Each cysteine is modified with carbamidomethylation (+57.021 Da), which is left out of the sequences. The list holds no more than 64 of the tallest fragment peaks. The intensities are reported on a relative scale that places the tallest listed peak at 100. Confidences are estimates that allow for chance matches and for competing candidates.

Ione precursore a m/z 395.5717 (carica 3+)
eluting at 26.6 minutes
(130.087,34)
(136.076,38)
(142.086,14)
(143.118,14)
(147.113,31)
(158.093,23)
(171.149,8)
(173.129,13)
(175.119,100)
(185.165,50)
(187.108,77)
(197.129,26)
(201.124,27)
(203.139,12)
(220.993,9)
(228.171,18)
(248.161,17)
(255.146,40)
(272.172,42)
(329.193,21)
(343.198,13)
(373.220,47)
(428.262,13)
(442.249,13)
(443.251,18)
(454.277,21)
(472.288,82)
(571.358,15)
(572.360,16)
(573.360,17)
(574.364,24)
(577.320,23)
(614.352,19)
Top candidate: VKDISAVVTPR 99%
Mods: none; Formula: C52H93N15O16; Mass error: +0.7 ppm; Share of listed intensity explained: 49%; Cleavages seen: 7 of 10; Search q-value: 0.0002; Observed mass: 1183.693 Da
Fragment assignments:
(130.087,34) "?"
(136.076,38) "?"
(142.086,14) "?"
(143.118,14) "?"
(147.113,31) "?"
(158.093,23) "y1-NH3"
(171.149,8) "?"
(173.129,13) "int IS-CO"
(175.119,100) "y1"
(185.165,50) "?"
(187.108,77) "?"
(197.129,26) "?"
(201.124,27) "int IS"
(203.139,12) "?"
(220.993,9) "?"
(228.171,18) "b2"
(248.161,17) "?"
(255.146,40) "y2-NH3"
(272.172,42) "y2"
(329.193,21) "?"
(343.198,13) "b3"
(373.220,47) "y3"
(428.262,13) "?"
(442.249,13) "?"
(443.251,18) "?"
(454.277,21) "y4-H2O"
(472.288,82) "y4"
(571.358,15) "y5"
(572.360,16) "?"
(573.360,17) "?"
(574.364,24) "?"
(577.320,23) "?"
(614.352,19) "b6"

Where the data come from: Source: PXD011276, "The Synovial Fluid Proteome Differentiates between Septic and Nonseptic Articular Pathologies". The sample analysed here came from Equus caballus. Sample details: material: synovial fluid; health: healthy; collection: post mortem, abattoir; extract: ProteoMiner low-abundance protein enrichment, on-bead tryptic digest. Proteins were digested with trypsin. Instrument = Q Exactive.